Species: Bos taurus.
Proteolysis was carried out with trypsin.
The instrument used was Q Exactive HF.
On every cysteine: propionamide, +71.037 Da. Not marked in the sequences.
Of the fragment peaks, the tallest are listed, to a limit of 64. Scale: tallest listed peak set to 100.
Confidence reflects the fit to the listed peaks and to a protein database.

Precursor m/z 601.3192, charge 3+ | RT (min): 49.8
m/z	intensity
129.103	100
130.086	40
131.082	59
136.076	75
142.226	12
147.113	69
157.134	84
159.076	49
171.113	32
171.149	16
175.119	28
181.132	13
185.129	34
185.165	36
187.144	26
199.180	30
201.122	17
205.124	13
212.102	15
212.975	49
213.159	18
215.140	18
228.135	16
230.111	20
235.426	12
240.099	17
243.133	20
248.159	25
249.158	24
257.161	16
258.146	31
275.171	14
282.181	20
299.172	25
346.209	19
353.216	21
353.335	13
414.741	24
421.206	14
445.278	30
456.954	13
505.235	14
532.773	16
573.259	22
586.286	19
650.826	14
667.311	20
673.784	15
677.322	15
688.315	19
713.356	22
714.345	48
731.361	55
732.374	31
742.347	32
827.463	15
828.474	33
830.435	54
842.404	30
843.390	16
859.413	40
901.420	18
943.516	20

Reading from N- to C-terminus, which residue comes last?
K, lysine.

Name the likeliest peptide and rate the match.
* LGGNYGPTVLVQQEAQK | 0.99

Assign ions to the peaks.
129.103 -> y1-H2O+, 130.086 -> y1-NH3+, 136.076 -> Y immonium, 147.113 -> y1+, 171.113 -> b2+, 228.135 -> b3+, 257.161 -> y2-H2O+, 258.146 -> y2-NH3+, 275.171 -> y2+, 346.209 -> y3+, 505.235 -> b5+, 586.286 -> y5-NH3+, 713.356 -> y6-H2O+, 714.345 -> y6-NH3+, 731.361 -> y6+, 742.347 -> b8-H2O+, 830.435 -> y7+, 842.404 -> b9-NH3+, 943.516 -> y8+

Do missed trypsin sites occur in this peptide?
No site was missed.